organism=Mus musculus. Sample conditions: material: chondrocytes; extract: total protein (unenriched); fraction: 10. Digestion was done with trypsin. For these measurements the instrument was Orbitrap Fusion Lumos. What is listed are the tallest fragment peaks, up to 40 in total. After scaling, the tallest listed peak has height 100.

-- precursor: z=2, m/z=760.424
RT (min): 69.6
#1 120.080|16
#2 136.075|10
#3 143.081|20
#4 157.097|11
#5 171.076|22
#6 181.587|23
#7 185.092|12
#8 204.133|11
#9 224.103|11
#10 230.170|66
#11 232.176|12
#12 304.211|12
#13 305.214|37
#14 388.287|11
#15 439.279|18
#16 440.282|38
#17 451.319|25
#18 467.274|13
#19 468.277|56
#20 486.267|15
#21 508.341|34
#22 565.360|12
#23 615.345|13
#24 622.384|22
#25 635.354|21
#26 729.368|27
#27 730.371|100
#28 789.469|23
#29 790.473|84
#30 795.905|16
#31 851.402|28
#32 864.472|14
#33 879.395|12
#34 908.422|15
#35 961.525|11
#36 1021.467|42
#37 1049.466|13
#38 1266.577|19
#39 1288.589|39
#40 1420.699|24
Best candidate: [TMTpro]-YFDPANGK[TMTpro], 0.99
Chemical formula: C58[13C]14H108N12[15N]4O19; Theoretical neutral mass: 1518.8328 Da; Explained intensity: 43%; Bonds covered: 6 of 7
Matched peaks:
#1 120.080|16 <imm. F>
#2 136.075|10 <imm. Y>
#3 143.081|20 <?>
#4 157.097|11 <?>
#5 171.076|22 <?>
#6 181.587|23 <?>
#7 185.092|12 <?>
#8 204.133|11 <?>
#9 224.103|11 <?>
#10 230.170|66 <?>
#11 232.176|12 <?>
#12 304.211|12 <?>
#13 305.214|37 <tag ion>
#14 388.287|11 <?>
#15 439.279|18 <?>
#16 440.282|38 <a1>
#17 451.319|25 <y1>
#18 467.274|13 <?>
#19 468.277|56 <b1>
#20 486.267|15 <?>
#21 508.341|34 <y2>
#22 565.360|12 <?>
#23 615.345|13 <b2>
#24 622.384|22 <y3>
#25 635.354|21 <?>
#26 729.368|27 <?>
#27 730.371|100 <b3>
#28 789.469|23 <?>
#29 790.473|84 <y5>
#30 795.905|16 <?>
#31 851.402|28 <?>
#32 864.472|14 <?>
#33 879.395|12 <?>
#34 908.422|15 <?>
#35 961.525|11 <?>
#36 1021.467|42 <?>
#37 1049.466|13 <?>
#38 1266.577|19 <?>
#39 1288.589|39 <?>
#40 1420.699|24 <?>